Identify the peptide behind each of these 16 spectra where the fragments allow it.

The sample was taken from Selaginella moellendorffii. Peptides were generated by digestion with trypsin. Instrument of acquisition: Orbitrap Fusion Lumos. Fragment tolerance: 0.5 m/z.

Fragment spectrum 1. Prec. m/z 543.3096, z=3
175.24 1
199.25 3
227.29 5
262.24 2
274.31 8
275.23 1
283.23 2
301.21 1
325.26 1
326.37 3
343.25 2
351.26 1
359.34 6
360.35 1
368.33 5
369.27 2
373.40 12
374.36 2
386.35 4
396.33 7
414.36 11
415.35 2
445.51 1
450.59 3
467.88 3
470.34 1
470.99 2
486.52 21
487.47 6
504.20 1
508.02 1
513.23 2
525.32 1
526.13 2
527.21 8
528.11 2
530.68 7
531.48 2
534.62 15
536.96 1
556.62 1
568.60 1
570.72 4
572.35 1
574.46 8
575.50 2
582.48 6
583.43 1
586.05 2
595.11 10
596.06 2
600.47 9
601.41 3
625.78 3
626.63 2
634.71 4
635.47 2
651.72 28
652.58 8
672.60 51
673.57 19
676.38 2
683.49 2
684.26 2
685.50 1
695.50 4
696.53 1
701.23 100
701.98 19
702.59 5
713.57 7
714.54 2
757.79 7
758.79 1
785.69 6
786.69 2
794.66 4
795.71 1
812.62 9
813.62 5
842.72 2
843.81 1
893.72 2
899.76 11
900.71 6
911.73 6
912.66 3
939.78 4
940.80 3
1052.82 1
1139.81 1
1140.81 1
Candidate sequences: no peptide assigned

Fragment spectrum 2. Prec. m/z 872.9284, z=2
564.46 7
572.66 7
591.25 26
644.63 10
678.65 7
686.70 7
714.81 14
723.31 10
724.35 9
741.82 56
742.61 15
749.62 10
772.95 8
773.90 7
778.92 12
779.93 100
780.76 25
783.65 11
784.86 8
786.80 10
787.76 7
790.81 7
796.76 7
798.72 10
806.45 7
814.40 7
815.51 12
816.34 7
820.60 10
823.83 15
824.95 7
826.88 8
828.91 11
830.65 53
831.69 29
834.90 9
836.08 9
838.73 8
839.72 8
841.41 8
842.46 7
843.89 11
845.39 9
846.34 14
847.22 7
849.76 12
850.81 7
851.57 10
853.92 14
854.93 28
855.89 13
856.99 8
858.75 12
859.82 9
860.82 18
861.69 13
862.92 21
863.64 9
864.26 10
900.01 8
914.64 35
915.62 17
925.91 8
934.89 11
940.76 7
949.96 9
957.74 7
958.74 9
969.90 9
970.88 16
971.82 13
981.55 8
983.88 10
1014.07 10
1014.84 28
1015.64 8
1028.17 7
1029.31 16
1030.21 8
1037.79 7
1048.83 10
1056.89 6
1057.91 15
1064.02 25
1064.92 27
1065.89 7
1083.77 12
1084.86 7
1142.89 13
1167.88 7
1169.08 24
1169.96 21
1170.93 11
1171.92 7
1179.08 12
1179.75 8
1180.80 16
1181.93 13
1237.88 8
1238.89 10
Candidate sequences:
1. FDPFGPPGVPGFEPQR as its M+1 isotope 30%
Assigned peaks:
- b5, 564.46
- y14²⁺, 741.82
- b8, 815.51
- b8 isotope, 816.34
- y7, 830.65
- y7 isotope, 831.69
- parent-H2O²⁺, 863.64
- b9, 914.64
- b9 isotope, 915.62
- y10, 1083.77
- y10 isotope, 1084.86
- y11, 1180.80
- y11 isotope, 1181.93
- y12, 1237.88

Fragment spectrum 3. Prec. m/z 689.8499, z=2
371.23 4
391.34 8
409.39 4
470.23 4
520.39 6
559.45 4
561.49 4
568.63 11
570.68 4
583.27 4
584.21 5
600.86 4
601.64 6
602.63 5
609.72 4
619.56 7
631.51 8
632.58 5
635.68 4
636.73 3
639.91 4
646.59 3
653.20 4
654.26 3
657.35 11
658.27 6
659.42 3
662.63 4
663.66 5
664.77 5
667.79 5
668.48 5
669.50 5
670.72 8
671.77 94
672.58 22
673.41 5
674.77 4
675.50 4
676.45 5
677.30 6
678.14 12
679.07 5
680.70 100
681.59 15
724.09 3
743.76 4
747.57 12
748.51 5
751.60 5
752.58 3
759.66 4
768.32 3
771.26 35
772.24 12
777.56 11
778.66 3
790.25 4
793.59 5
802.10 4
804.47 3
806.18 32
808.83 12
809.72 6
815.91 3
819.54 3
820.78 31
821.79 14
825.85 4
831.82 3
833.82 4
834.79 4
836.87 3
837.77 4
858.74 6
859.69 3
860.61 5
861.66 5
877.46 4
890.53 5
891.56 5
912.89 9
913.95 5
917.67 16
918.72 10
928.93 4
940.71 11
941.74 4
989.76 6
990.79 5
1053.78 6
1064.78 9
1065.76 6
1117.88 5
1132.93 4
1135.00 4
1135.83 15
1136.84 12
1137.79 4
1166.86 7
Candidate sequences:
1. LEAFGIQVDEEK as its M+1 isotope 98%
Assigned peaks:
- y4, 520.39
- y10²⁺, 568.63
- y5, 619.56
- b6, 631.51
- parent-H2O²⁺, 680.70
- y6, 747.57
- y6 isotope, 748.51
- b7, 759.66
- b8, 858.74
- b8 isotope, 859.69
- y7, 860.61
- y8, 917.67
- y8 isotope, 918.72
- y9, 1064.78
- y9 isotope, 1065.76
- y10, 1135.83
- y10 isotope, 1136.84

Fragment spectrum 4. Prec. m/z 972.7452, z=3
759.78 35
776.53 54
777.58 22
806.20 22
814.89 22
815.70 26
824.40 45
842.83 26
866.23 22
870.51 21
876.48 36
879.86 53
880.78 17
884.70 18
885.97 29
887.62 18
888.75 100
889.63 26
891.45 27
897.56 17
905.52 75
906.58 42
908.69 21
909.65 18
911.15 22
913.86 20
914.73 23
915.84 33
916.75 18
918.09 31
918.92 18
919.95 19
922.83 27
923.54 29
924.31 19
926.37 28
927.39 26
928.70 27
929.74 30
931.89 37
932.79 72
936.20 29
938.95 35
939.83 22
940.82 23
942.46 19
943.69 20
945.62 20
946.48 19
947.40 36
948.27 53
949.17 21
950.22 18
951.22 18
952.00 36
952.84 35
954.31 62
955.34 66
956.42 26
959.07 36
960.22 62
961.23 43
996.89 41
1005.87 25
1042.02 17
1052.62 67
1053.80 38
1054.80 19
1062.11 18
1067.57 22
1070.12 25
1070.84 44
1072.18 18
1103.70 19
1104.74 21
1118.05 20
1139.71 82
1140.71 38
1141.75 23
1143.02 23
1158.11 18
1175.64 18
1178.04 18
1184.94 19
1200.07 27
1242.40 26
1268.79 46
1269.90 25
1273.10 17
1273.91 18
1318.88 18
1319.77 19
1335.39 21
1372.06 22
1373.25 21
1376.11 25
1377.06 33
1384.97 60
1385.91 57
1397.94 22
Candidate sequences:
1. TAEDTSN(deam)LHDFSQAEESFENDDDAVK as its M+1 isotope 60%
2. TAEDTSNLHDFSQAEESFENDDDAVK as its M+2 isotope 20%
3. TAEDTSNLHDFSQ(deam)AEESFENDDDAVK as its M+1 isotope 10%
Assigned peaks, assuming the first:
- y7, 776.53
- y7 isotope, 777.58
- b15²⁺, 824.40
- y8, 905.52
- y8 isotope, 906.58
- b17²⁺, 932.79
- y9, 1052.62
- y9 isotope, 1053.80
- b10-H2O, 1067.57
- b19²⁺, 1070.84
- y10, 1139.71
- y10 isotope, 1140.71
- y11, 1268.79
- y11 isotope, 1269.90
- b12, 1319.77

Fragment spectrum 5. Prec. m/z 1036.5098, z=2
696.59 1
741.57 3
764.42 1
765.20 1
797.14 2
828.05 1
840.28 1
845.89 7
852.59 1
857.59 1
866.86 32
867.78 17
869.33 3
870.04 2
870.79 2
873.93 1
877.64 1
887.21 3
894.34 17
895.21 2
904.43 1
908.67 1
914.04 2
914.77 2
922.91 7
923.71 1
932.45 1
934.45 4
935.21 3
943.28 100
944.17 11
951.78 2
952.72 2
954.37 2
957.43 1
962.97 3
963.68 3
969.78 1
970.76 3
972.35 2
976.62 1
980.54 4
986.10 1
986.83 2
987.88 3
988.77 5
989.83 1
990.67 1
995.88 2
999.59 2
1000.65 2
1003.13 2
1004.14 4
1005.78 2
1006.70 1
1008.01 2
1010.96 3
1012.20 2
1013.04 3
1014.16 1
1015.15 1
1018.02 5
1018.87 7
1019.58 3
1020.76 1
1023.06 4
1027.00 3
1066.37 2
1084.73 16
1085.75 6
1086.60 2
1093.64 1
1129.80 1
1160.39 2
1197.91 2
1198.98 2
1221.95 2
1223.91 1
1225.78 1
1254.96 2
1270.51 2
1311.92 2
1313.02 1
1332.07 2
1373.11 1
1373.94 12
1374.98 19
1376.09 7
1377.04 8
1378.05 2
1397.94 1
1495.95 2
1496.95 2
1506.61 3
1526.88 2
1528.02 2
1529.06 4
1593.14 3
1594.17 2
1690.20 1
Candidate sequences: no confident match

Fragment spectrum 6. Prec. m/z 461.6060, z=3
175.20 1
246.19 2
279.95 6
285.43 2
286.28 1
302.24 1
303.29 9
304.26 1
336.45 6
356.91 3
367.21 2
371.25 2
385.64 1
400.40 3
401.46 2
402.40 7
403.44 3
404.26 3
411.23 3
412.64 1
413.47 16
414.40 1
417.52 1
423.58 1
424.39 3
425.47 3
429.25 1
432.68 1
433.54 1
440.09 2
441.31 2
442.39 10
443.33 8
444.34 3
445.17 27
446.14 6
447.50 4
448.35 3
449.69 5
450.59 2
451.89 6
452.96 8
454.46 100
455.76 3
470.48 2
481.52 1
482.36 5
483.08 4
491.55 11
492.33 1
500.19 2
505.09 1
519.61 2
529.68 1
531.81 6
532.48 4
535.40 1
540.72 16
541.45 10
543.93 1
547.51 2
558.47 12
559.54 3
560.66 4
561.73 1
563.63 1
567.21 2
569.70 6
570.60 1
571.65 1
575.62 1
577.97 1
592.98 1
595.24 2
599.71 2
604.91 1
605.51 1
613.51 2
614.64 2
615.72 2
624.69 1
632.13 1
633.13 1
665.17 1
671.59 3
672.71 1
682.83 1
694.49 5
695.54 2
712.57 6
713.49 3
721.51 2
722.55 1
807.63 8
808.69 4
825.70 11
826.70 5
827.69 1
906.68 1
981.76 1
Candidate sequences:
1. ELAADIVIVGVGAR 99%
Assigned peaks:
- y3, 303.29
- y7²⁺, 336.45
- b7²⁺, 356.91
- y4, 402.40
- y4 isotope, 403.44
- b8²⁺, 413.47
- y9²⁺ or y5-NH3, 442.39
- b10²⁺, 491.55
- b11²⁺, 540.72
- y6, 558.47
- y6 isotope, 559.54
- y7, 671.59
- y7 isotope, 672.71
- b7-H2O, 694.49
- b7-H2O isotope, 695.54
- b7, 712.57
- b7 isotope, 713.49
- b8-H2O, 807.63
- b8-H2O isotope, 808.69
- b8, 825.70
- b8 isotope, 826.70

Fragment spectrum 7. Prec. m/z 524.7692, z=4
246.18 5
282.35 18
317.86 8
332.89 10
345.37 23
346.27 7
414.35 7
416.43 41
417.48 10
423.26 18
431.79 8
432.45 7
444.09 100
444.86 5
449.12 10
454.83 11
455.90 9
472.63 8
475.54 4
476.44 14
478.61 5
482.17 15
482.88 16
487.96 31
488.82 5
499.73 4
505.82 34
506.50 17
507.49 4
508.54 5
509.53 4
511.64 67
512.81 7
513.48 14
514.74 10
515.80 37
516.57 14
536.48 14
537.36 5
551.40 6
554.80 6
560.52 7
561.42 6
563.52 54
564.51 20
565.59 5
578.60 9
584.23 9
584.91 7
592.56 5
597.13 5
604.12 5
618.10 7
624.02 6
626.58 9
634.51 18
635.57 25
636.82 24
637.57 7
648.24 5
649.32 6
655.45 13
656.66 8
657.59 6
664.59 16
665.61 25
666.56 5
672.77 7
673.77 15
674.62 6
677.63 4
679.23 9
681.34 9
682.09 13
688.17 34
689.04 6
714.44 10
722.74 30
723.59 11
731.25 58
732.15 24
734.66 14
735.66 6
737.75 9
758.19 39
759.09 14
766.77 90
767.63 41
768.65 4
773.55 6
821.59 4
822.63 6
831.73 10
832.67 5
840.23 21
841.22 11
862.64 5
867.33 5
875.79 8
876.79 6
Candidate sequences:
1. WGEASPHRPVEDVAFAVAR as its M+2 isotope 99%
Assigned peaks:
- y2, 246.18
- y5²⁺, 282.35
- y3, 345.37
- y4, 416.43
- y4 isotope, 417.48
- y12³⁺, 444.09
- b13³⁺, 487.96
- b14³⁺, 511.64
- y5, 563.52
- y5 isotope, 564.51
- b11²⁺, 624.02
- y6, 634.51
- y12²⁺, 665.61
- b13²⁺, 731.25
- b14²⁺, 766.77
- b15²⁺, 840.23
- b16²⁺, 875.79

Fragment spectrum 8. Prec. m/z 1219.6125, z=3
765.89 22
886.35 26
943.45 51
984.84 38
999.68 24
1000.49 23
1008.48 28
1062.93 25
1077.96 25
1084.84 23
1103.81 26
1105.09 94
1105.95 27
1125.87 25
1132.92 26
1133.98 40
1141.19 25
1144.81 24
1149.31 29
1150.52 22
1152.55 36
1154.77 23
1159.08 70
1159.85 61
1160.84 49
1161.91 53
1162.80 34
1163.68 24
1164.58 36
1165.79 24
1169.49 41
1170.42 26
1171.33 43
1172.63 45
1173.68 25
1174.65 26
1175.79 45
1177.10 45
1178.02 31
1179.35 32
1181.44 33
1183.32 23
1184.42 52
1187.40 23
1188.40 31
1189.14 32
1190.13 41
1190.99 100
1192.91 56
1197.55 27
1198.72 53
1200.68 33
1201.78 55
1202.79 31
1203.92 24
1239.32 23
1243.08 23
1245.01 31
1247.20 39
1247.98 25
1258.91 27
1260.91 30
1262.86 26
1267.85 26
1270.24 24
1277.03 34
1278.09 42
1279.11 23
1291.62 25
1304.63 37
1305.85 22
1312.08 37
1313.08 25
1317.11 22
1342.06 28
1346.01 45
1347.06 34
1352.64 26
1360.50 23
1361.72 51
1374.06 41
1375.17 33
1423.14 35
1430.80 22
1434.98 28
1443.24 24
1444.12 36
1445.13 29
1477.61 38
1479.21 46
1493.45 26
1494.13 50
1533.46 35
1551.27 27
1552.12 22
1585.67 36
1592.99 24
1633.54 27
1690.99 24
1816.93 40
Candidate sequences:
1. IYDYDTYNDLGNPLLN(deam)LQRPTLGGSTDLPYPR as its M+1 isotope 50%
2. IYDYDTYNDLGNPLLNLQ(deam)RPTLGGSTDLPYPR as its M+1 isotope 30%
3. IYDYDTYNDLGN(deam)PLLNLQRPTLGGSTDLPYPR as its M+1 isotope 10%
Assigned peaks, assuming the first:
- y17²⁺ or b16²⁺, 943.45
- y20²⁺, 1105.09
- y11, 1175.79
- y22²⁺ or b20²⁺, 1190.99
- y23²⁺, 1247.20
- y24²⁺, 1304.63
- y25²⁺, 1361.72
- y26²⁺, 1443.24
- y27²⁺, 1494.13
- y28²⁺, 1551.27

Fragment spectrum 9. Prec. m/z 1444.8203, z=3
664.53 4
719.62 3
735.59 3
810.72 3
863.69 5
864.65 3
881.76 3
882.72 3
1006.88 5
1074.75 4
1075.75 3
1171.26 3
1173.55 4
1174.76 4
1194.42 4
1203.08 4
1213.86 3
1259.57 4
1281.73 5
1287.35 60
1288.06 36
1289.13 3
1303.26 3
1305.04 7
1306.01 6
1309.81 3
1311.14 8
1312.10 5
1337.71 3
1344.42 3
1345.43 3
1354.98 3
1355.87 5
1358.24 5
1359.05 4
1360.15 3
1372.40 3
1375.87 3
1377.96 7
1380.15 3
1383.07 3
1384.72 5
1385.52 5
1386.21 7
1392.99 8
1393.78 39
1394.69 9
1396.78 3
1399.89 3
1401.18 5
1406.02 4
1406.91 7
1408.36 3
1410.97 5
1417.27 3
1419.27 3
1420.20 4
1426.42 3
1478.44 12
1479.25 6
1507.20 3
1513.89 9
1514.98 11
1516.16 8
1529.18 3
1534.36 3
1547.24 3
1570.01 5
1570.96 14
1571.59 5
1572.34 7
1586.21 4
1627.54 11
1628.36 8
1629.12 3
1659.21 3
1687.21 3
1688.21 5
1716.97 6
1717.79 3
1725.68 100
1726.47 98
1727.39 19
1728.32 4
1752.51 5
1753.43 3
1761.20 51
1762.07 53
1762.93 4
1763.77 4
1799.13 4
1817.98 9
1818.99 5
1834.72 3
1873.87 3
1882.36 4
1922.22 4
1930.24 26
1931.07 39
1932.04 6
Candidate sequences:
1. LWTAPQIAPVLNAGLPAVIQ(deam)EPLLHTAPIPFIIVAPEYQK as its M+2 isotope 15%
2. LWTAPQIAPVLNAGLPAVIQEPLLHTAPIPFIIVAPEYQ(deam)K as its M+2 isotope 15%
3. LWTAPQIAPVLN(deam)AGLPAVIQEPLLHTAPIPFIIVAPEYQK as its M+2 isotope 10%
Assigned peaks, assuming the first:
- y5, 664.53
- y6, 735.59
- b7, 810.72
- b8-H2O, 863.69
- b8, 881.76
- y36³⁺, 1287.35
- y37³⁺, 1311.14
- b13, 1375.87
- y27²⁺, 1478.44
- y28²⁺ or b29²⁺, 1513.89
- y13, 1514.98
- y13 isotope, 1516.16
- y29²⁺, 1570.96
- y14, 1586.21
- y15, 1687.21
- y32²⁺, 1725.68
- y33²⁺, 1761.20
- y34²⁺, 1817.98
- y36²⁺, 1930.24

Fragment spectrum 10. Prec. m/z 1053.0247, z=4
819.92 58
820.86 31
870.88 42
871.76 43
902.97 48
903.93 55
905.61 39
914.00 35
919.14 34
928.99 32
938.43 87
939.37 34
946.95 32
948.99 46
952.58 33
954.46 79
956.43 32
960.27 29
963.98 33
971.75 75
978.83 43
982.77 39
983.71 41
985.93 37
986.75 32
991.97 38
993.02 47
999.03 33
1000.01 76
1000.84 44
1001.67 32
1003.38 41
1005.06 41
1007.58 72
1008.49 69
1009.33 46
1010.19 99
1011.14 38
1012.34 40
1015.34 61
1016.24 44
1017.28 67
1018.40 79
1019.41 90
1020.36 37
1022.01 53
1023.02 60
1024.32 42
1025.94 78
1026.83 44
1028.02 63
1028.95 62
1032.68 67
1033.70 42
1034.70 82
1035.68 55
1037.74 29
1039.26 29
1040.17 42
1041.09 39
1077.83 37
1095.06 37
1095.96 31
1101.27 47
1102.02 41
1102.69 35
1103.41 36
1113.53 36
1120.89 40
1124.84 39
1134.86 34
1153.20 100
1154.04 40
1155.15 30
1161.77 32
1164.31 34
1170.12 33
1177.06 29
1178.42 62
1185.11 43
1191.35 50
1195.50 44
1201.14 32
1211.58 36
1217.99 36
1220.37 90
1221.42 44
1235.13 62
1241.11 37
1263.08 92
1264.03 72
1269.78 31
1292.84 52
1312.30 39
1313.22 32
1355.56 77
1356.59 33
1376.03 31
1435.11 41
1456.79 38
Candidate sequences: no reliable match

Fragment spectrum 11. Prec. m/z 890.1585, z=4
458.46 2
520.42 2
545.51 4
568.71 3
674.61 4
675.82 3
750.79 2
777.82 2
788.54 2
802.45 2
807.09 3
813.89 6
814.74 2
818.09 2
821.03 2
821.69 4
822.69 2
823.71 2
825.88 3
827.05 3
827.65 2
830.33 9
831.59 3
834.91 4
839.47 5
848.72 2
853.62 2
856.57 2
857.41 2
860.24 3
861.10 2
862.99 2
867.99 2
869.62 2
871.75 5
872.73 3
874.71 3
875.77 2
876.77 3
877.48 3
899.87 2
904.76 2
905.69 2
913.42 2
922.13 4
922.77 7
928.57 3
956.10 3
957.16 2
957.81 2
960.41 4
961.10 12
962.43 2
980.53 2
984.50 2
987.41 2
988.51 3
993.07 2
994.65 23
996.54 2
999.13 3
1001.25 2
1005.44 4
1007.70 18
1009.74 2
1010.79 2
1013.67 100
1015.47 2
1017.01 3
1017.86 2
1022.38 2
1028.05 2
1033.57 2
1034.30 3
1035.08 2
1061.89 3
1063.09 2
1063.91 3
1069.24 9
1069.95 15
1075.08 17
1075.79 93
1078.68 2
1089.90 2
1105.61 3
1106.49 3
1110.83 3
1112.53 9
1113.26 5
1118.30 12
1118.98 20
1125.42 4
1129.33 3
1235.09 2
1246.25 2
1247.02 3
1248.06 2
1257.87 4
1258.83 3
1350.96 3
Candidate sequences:
1. GFEWGTDVSVENLHQDFTHVFTSTFESPEGR as its M+2 isotope 80%
2. GFEWGTDVSVEN(deam)LHQDFTHVFTSTFESPEGR as its M+1 isotope 5%
Assigned peaks, assuming the first:
- b4, 520.42
- y5, 545.51
- y6, 674.61
- y7, 821.69
- y7 isotope, 822.69
- y15²⁺, 871.75
- y8, 922.77
- y9, 1009.74
- y28-H2O³⁺, 1069.24
- y28³⁺, 1075.08
- y10, 1110.83
- y19²⁺ or y29³⁺, 1118.30
- y11, 1257.87
- y11 isotope, 1258.83

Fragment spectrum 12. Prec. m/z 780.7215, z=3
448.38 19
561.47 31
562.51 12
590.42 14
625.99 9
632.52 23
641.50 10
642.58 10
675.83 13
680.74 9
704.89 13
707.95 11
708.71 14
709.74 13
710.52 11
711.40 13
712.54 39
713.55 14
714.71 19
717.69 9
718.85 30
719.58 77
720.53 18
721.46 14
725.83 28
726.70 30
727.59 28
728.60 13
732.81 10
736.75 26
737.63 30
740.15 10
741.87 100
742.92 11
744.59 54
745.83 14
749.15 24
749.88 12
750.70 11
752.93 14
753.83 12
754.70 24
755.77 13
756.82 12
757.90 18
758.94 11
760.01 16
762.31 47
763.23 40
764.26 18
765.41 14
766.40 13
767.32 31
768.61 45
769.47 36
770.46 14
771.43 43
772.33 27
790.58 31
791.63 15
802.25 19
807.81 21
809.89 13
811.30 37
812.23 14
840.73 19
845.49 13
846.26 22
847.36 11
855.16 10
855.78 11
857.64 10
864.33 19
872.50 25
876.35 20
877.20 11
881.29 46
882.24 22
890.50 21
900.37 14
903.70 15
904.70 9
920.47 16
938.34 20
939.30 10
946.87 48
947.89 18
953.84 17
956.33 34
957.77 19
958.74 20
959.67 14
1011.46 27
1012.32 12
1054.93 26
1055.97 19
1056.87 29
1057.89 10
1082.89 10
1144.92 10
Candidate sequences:
1. EVAEALISAHDN(deam)GELASALESGR 80%
2. EVAEALISAHDNGELASALESGR as its M+1 isotope 10%
Assigned peaks, assuming the first:
- y4, 448.38
- y5, 561.47
- y5 isotope, 562.51
- y6, 632.52
- y7 or b14²⁺, 719.58
- b7, 726.70
- y8, 790.58
- y8 isotope, 791.63
- b16²⁺, 811.30
- b17²⁺, 855.16
- y9, 903.70
- y9 isotope, 904.70
- y21²⁺, 1056.87

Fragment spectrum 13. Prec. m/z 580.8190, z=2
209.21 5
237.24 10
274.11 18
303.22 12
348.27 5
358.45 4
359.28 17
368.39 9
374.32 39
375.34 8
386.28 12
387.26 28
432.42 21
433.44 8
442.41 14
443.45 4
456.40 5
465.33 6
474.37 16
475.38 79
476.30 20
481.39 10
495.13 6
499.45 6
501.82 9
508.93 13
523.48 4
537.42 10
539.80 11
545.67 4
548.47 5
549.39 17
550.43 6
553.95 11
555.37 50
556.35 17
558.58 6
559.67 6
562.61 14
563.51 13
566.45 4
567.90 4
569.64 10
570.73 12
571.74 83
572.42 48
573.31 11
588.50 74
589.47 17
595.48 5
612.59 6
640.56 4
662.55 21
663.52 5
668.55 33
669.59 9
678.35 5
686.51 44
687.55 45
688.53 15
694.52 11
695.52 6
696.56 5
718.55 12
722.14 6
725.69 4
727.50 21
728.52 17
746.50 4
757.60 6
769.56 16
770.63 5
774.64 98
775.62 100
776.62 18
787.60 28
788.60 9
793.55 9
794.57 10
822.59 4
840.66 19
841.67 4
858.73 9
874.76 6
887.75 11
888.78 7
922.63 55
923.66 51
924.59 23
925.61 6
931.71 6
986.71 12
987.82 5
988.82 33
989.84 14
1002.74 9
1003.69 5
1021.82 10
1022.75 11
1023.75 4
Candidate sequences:
1. SADISVLTAQR 99%
Assigned peaks:
- b3, 274.11
- y2, 303.22
- a4, 359.28
- y3, 374.32
- y3 isotope, 375.34
- b4, 387.26
- b5-H2O, 456.40
- b5, 474.37
- y4, 475.38
- y4 isotope, 476.30
- y10²⁺, 537.42
- b6-H2O, 555.37
- b6-H2O isotope, 556.35
- parent-H2O²⁺, 571.74
- y5, 588.50
- y5 isotope, 589.47
- b7, 686.51
- y6, 687.55
- y6 isotope, 688.53
- y7-NH3, 757.60
- b8-H2O, 769.56
- b8-H2O isotope, 770.63
- y7, 774.64
- b8, 787.60
- b8 isotope, 788.60
- b9-H2O, 840.66
- b9-H2O isotope, 841.67
- y8, 887.75
- y8 isotope, 888.78
- b10, 986.71
- b10 isotope, 987.82
- y9, 1002.74
- y9 isotope, 1003.69

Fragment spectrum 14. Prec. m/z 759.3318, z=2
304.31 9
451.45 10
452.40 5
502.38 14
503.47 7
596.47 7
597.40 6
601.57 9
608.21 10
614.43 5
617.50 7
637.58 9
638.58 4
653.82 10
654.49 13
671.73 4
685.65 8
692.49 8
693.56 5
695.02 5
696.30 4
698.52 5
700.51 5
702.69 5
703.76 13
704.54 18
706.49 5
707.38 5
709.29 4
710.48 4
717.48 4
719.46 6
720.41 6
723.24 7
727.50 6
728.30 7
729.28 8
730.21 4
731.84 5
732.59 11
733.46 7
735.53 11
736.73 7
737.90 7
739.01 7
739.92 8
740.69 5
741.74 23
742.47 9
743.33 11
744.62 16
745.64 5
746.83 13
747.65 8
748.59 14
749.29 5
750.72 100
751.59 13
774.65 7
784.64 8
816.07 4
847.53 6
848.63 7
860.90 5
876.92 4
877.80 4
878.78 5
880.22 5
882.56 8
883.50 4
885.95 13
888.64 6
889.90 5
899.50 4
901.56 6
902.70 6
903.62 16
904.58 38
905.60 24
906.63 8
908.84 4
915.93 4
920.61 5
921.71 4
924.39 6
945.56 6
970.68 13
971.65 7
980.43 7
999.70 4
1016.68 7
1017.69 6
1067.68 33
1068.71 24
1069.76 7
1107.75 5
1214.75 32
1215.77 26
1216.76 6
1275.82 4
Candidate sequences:
1. IW(kyn)FYGDDDPTER 90%
Assigned peaks:
- y2 or b2, 304.31
- b3, 451.45
- y4, 502.38
- y4 isotope, 503.47
- b4-H2O, 596.47
- y10²⁺, 608.21
- b4, 614.43
- y5, 617.50
- b5-NH3, 654.49
- y6, 732.59
- parent-H2O²⁺, 750.72
- y7, 847.53
- b7, 901.56
- y8, 904.58
- y8 isotope, 905.60
- b8, 1016.68
- y9, 1067.68
- y9 isotope, 1068.71
- y10, 1214.75
- y10 isotope, 1215.77

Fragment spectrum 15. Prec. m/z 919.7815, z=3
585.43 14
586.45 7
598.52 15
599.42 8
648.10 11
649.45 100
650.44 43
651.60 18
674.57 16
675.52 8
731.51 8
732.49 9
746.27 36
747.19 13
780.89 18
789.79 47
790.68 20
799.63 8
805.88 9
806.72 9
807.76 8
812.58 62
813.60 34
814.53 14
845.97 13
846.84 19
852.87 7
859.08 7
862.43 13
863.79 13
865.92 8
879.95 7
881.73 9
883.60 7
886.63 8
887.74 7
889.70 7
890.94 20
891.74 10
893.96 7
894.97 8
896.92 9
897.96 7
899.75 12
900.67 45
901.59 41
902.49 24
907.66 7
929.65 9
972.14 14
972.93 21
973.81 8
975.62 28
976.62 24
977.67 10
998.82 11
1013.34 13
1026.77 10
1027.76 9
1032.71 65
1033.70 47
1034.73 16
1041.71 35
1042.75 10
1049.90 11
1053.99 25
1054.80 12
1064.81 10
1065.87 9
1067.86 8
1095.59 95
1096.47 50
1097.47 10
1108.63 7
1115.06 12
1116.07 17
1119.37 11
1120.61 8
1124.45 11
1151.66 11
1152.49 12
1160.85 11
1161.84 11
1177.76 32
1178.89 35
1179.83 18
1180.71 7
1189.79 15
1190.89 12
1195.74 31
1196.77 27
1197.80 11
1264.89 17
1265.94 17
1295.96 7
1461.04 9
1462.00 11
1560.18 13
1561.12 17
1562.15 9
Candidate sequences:
1. ALDFN(deam)LGWFLSPVVYGYYPETM(ox)R as its M+2 isotope 90%
Assigned peaks:
- y9²⁺, 598.52
- y10²⁺, 648.10
- y5, 649.45
- y5 isotope, 650.44
- b13²⁺, 731.51
- b7, 732.49
- y12²⁺, 746.27
- y13²⁺, 789.79
- y6, 812.58
- y6 isotope, 813.60
- b17²⁺, 972.93
- y7, 975.62
- y8, 1032.71
- y8 isotope, 1033.70
- b10, 1178.89
- b10 isotope, 1179.83
- y9, 1195.74
- y9 isotope, 1196.77
- b13, 1462.00

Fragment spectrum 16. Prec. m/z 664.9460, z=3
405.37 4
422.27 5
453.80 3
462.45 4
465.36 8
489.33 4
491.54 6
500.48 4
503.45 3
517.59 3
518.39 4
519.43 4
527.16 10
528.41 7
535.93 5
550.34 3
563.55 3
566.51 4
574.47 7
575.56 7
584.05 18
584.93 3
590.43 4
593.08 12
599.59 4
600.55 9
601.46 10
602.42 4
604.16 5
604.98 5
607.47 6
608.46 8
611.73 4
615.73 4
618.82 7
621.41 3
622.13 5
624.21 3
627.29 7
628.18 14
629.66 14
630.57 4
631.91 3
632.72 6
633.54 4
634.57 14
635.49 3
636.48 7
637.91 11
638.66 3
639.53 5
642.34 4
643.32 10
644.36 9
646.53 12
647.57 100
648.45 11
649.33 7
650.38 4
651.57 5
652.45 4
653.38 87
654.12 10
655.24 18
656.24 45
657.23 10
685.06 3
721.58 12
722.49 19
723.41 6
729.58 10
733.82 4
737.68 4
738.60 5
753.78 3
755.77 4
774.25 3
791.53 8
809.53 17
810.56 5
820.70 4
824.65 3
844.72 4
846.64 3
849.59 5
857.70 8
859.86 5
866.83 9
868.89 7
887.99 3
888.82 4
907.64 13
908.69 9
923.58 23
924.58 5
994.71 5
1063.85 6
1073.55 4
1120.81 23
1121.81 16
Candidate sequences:
1. EKLM(ox)YQW(kyn)ANSDDDDSR 80%
Assigned peaks:
- b4, 518.39
- b8-H2O²⁺, 527.16
- b9-H2O²⁺ or y10-H2O²⁺, 584.05
- y10²⁺ or b9²⁺, 593.08
- y5, 607.47
- y6, 722.49
- y6 isotope, 723.41
- y12-H2O²⁺, 729.58
- b6-H2O or y7-H2O, 791.53
- y7 or b6, 809.53
- b14-H2O²⁺, 857.70
- b14²⁺, 866.83
- y8, 923.58
- y8 isotope, 924.58
- y9, 994.71